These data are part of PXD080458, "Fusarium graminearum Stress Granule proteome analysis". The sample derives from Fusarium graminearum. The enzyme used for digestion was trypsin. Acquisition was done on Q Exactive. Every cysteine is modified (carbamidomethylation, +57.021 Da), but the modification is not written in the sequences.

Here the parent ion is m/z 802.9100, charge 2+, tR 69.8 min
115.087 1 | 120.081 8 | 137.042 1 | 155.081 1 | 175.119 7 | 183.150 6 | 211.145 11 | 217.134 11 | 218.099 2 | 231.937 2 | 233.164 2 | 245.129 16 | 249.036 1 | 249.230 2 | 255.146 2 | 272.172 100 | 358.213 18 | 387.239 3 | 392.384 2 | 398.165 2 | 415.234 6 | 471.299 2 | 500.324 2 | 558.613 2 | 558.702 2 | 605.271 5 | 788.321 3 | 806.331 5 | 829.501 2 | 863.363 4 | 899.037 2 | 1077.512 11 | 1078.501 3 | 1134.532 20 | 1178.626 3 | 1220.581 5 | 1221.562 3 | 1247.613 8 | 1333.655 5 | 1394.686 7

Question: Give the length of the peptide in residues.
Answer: Its length is 14 residues.

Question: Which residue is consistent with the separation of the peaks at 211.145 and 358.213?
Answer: They sit 147.068 apart, and that matches phenylalanine (F) (residue mass 147.068).

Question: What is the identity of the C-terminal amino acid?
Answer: That is arginine (R).

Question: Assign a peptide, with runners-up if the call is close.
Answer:
1. IPFIGPFLDSMDPR (99%)

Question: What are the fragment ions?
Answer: 120.08: F immonium, 155.08: int. GP, 175.12: y1, 183.15: a2, 211.15: b2, 217.13: int. PF-CO, 245.13: int. PF, 255.15: y2-NH3, 272.17: y2, 358.21: b3, 415.23: int. PFIG, 471.30: b4, 605.27: y5, 1077.51: y9, 1134.53: y10, 1247.61: y11, 1333.66: b12, 1394.69: y12

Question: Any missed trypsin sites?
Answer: No missed sites.

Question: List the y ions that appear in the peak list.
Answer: y1, y2, y5, y9, y10, y11 and y12.

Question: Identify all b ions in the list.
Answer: b2, b3, b4 and b12.